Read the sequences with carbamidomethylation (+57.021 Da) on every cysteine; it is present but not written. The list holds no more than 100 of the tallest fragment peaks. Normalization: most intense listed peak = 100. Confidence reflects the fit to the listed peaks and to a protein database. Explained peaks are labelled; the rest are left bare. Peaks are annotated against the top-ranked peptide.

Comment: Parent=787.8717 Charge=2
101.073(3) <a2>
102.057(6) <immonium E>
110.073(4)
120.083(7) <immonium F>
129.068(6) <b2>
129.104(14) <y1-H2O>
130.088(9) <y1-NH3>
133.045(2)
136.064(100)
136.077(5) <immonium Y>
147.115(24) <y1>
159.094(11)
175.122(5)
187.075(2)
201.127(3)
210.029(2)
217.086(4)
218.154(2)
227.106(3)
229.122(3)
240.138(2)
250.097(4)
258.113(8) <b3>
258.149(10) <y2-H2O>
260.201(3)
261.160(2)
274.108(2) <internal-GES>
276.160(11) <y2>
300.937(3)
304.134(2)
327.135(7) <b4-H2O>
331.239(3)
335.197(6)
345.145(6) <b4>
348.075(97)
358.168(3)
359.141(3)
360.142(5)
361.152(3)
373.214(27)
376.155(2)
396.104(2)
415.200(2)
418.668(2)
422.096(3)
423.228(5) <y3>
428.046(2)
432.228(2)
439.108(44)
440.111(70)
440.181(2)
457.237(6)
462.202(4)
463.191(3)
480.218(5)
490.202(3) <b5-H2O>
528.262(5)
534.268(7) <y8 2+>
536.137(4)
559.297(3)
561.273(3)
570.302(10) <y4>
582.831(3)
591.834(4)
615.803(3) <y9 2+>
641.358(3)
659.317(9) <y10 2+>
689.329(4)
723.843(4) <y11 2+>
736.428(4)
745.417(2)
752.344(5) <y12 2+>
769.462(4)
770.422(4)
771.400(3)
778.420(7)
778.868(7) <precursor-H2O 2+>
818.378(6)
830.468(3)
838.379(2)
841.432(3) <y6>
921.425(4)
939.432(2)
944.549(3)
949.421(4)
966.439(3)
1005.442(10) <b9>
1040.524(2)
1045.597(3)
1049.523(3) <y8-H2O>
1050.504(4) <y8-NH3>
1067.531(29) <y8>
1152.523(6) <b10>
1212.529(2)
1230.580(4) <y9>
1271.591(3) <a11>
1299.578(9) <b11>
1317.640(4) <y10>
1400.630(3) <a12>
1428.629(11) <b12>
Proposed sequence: AGESYPERDFFEK
Confidence: near certain, 99%
Also possible: none close
PTMs: none
Calculated monoisotopic mass: 1573.7049 Da
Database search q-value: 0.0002
Protein match: Gamma-glutamyl-gamma-aminobutyrate hydrolase (BTBSAS_10167, A0A1D2KN93)
Protein positions: 84-96
Observed mass: 1573.729 Da
Order taken from the database: P6-E7, R8-D9

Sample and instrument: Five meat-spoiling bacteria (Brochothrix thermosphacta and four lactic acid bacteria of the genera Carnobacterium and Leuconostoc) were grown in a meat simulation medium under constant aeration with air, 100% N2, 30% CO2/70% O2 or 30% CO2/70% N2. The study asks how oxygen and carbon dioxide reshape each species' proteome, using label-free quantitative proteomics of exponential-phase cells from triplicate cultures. Cleaved with trypsin. Measured on Q Exactive HF-X (HCD).